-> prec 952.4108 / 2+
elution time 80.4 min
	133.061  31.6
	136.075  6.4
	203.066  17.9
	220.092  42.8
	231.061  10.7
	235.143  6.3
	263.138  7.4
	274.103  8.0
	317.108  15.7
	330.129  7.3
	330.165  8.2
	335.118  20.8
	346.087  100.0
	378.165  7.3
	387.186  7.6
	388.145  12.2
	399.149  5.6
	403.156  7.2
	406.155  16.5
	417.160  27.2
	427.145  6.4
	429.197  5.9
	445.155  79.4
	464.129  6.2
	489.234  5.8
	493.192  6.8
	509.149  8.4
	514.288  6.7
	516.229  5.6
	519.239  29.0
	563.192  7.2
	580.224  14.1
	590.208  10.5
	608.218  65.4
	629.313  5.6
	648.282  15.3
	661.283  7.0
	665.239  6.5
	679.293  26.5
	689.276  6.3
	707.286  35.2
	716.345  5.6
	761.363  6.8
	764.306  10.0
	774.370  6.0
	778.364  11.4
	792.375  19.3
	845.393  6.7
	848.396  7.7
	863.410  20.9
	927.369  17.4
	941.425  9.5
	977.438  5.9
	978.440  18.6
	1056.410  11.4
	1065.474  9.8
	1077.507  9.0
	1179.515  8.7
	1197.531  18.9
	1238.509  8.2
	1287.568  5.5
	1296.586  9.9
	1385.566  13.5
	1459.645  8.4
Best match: DDDVYVGYESLELADSN
Confidence in the match: confident
Chemical formula: C81H118N18O35; Theoretical neutral mass: 1902.8007 Da; Backbone bonds with an ion: 15 of 16; Order not shown by the fragments: none
Identified fragments: 133.061 is y1, 220.092 is y2, 335.118 is y3, 406.155 is y4, 519.239 is y5, 648.282 is y6, 761.363 is y7, 848.396 is y8, 977.438 is y9, 1197.531 is y11, 1296.586 is y12, 1459.645 is y13, 231.061 is b2, 346.087 is b3, 445.155 is b4, 608.218 is b5, 707.286 is b6, 764.306 is b7, 927.369 is b8, 1056.410 is b9, 1385.566 is b12, 317.108 is y3-H2O, 388.145 is y4-H2O, 1179.515 is y11-H2O, 427.145 is b4-H2O, 590.208 is b5-H2O, 689.276 is b6-H2O, 1238.509 is b11-H2O, 203.066 is a2, 417.160 is a4, 580.224 is a5, 679.293 is a6, 235.143 is int(VY-CO), 263.138 is int(VY), 274.103 is int(ADS), 330.129 is int(DDV), 330.165 is int(ESL), 378.165 is int(DVY), 387.186 is int(LADS), 429.197 is int(ELAD), 493.192 is int(DDVY), 136.075 is imm. Y

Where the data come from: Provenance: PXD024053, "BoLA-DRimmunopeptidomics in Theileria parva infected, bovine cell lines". Taxon: Bos taurus. Immunopeptidomics of Theileria parva-infected bovine lymphocyte cell lines with defined BoLA genotypes, to identify parasite peptides presented by BoLA-I and BoLA-DR as candidate T-cell antigens. These runs hold BoLA-DR (ILA-21) eluted peptides from individual cell lines, split into pooled odd and even HPLC fractions. Protease digestion: not performed.